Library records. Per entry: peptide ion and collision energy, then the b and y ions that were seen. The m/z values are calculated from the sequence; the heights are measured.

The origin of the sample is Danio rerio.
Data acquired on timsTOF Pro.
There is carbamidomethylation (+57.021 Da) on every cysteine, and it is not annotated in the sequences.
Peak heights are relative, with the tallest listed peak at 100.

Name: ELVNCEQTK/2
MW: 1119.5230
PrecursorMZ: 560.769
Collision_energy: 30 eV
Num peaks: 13
243.134 22 b2
248.160 12 y2
342.202 14 b3
376.219 12 y3
456.245 12 b4
505.262 24 y4
616.276 16 b5
665.292 57 y5
745.319 5 b6
779.335 100 y6
873.377 22 b7
878.404 70 y7
991.488 17 y8

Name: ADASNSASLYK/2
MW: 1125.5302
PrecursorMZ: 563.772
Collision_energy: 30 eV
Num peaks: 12
258.108 15 b3
310.176 11 y2
345.140 78 b4
423.260 88 y3
510.292 51 y4
546.215 52 b6
581.329 24 y5
668.361 54 y6
782.404 100 y7
869.436 64 y8
940.473 47 y9
1055.500 54 y10

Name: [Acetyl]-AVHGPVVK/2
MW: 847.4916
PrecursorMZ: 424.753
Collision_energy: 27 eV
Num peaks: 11
246.181 32 y2
345.250 17 y3
350.182 43 b3
407.204 71 b4
442.302 41 y4
499.324 100 y5
504.257 40 b5
603.325 86 b6
636.383 78 y6
702.393 39 b7
735.451 9 y7

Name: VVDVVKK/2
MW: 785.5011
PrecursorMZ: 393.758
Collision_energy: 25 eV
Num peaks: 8
275.208 14 y2
314.171 22 b3
374.276 39 y3
413.239 10 b4
473.345 21 y4
512.308 4 b5
588.372 100 y5
687.440 47 y6

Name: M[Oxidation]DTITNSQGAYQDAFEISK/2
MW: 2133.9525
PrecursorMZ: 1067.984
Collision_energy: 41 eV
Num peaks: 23
234.145 73 y2
263.070 37 b2
347.229 43 y3
364.117 42 b3
476.271 46 y4
477.201 100 b4
578.249 34 b5
623.340 41 y5
692.292 41 b6
694.377 61 y6
779.324 45 b7
809.404 38 y7
907.383 24 b8
937.463 43 y8
964.404 20 b9
1035.441 18 b10
1100.526 23 y9
1198.505 20 b11
1228.584 47 y11
1326.563 9 b12
1356.643 9 y12
1443.675 9 y13
1659.696 21 b15

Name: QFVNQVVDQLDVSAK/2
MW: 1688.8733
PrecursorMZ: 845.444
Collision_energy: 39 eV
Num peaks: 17
276.134 83 b2
305.182 51 y3
375.203 100 b3
404.250 44 y4
489.246 41 b4
519.277 10 y5
617.304 34 b5
632.361 40 y6
716.373 15 b6
760.420 29 y7
815.441 38 b7
875.447 41 y8
930.468 8 b8
974.515 90 y9
1073.584 33 y10
1201.642 18 y11
1315.685 44 y12

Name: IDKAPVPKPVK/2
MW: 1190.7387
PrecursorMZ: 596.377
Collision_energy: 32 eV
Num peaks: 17
229.118 11 b2
246.181 12 y2
343.234 34 y3
357.213 34 b3
428.250 66 b4
471.329 23 y4
525.303 10 b5
568.382 60 y5
624.372 16 b6
667.450 28 y6
721.424 17 b7
764.503 100 y7
835.540 21 y8
849.519 4 b8
963.635 5 y9
1045.641 11 b10
1078.662 15 y10

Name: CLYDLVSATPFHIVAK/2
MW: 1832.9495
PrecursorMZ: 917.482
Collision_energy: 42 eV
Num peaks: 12
437.185 79 b3
552.212 27 b4
665.296 31 b5
764.365 34 b6
811.482 39 y7
851.397 100 b7
912.530 30 y8
983.567 28 y9
1070.599 73 y10
1120.534 34 b10
1267.603 45 b11
1282.752 16 y12